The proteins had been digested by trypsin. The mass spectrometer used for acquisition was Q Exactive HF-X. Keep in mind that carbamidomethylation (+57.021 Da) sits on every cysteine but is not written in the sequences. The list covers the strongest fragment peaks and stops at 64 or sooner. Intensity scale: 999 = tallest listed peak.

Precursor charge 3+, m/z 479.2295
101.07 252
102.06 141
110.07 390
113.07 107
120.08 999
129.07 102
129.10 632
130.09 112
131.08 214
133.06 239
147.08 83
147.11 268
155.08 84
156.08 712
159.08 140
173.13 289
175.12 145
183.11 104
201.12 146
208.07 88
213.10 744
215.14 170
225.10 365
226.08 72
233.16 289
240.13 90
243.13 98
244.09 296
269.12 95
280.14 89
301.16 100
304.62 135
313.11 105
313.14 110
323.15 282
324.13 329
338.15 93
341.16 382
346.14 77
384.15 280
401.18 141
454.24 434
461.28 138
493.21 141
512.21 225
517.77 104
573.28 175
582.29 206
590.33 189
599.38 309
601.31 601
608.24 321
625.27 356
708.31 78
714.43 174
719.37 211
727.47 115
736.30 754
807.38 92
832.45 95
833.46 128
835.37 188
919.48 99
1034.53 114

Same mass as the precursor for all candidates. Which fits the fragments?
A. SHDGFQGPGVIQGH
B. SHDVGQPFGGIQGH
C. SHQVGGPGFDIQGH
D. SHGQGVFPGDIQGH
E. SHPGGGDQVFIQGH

Answer: E, SHPGGGDQVFIQGH. Number of matched b and y ions: 5 for A, 5 for B, 5 for C, 5 for D and 12 for E.

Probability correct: 99%
Fragment ions: 101.07 = imm(Q), 110.07 = imm(H), 120.08 = imm(F), 155.08 = int PG, 156.08 = y1, 213.10 = y2, 225.10 = b2, 244.09 = int DQ, 269.12 = int PGGG, 301.16 = y5^2, 304.62 = b7^2, 323.15 = y3-H2O, 324.13 = y3-NH3, 341.16 = y3, 384.15 = int PGGGD, 454.24 = y4, 493.21 = b6, 512.21 = int PGGGDQ, 601.31 = y5, 608.24 = b7, 708.31 = a8, 736.30 = b8, 807.38 = a9, 835.37 = b9